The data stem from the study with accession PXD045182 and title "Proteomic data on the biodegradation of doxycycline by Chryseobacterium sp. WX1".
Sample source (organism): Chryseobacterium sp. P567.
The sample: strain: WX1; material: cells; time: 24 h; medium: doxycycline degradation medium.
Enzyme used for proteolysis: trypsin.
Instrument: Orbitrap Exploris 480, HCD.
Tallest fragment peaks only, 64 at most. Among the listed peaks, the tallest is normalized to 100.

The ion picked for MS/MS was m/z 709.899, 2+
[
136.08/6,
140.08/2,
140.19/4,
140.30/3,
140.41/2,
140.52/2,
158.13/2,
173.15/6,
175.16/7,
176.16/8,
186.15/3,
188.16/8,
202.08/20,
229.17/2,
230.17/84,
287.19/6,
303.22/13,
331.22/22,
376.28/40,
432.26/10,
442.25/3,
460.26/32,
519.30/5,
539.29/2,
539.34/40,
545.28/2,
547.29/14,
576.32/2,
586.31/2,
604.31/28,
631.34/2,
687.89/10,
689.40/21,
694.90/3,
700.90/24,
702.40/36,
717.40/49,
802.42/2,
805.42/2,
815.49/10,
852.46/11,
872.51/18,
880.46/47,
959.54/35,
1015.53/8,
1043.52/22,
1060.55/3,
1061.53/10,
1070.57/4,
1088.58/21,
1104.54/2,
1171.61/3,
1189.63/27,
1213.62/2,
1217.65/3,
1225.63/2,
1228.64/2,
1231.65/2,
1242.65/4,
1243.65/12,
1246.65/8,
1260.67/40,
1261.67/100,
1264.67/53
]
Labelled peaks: 376.28 -> y1, 539.34 -> y2, 702.40 -> y3, 815.49 -> y4, 872.51 -> y5, 959.54 -> y6, 1088.58 -> y7, 331.22 -> b1, 460.26 -> b2, 547.29 -> b3, 604.31 -> b4, 717.40 -> b5, 880.46 -> b6, 1043.52 -> b7, 1070.57 -> y7-H2O, 442.25 -> b2-H2O, 586.31 -> b4-H2O, 303.22 -> a1, 432.26 -> a2, 519.30 -> a3, 576.32 -> a4, 689.40 -> a5, 852.46 -> a6, 1015.53 -> a7, 700.90 -> prec-H2O++, 136.08 -> imm Y, 230.17 -> cleaved tag
Peptide call: (tmt)-TESGLYYK(tmt)
ID confidence: almost certain
Share of listed intensity explained: 62%
Bond coverage: 7 of 7
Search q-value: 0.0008
Neutral mass: 1417.783 Da
Stretches of unproven order: none